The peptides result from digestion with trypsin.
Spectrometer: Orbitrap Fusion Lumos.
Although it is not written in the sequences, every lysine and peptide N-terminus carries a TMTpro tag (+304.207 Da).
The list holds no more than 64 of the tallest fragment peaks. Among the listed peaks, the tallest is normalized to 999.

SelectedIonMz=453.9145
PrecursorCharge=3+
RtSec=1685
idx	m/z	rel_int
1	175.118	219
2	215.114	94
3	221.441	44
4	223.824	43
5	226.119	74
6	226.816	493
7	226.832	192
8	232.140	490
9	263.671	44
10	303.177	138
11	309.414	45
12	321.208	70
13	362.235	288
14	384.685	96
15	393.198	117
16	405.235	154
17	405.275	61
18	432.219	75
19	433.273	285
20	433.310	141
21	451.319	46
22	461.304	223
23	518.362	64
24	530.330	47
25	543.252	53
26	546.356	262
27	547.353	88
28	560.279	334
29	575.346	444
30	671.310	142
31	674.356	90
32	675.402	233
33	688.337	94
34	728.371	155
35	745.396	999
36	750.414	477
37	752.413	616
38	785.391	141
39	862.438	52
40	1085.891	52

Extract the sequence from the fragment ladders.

The precursor sits at m/z 453.9145 with charge 3+, so the neutral mass is 1358.722 Da.

From the C-terminus, the y series, with water plus one proton (19.018) as its origin:
y1 175.118: +156.100 = R
y2 303.177: +128.059 = Q
y3 432.219: +129.042 = E
y4 560.279: +128.060 = Q
y5 688.337: +128.058 = Q
y6 785.391: +97.054 = P
From the last y ion to the whole peptide (MH+): 574.34 = a gap that fits N + R, after taking off the terminal +304.21 (order open)

b series, read from the N-terminus, starting from a proton (1.007):
b1 362.235: +361.228 = G with the terminal +304.21
b2 461.304: +99.069 = V
b3 575.346: +114.042 = N

Match: GVNPQQEQR, calculated mass 1358.723 Da.

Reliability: 99%
Assigned peaks: 575.35 b3; 560.28 y4; 362.24 b1; 461.30 b2; 175.12 y1; 671.31 y5-17; 433.31 a2; 785.39 y6; 303.18 y2; 393.20 y6^2+; 384.69 y6-17^2+; 688.34 y5; 547.35 a3; 432.22 y3; 543.25 y4-17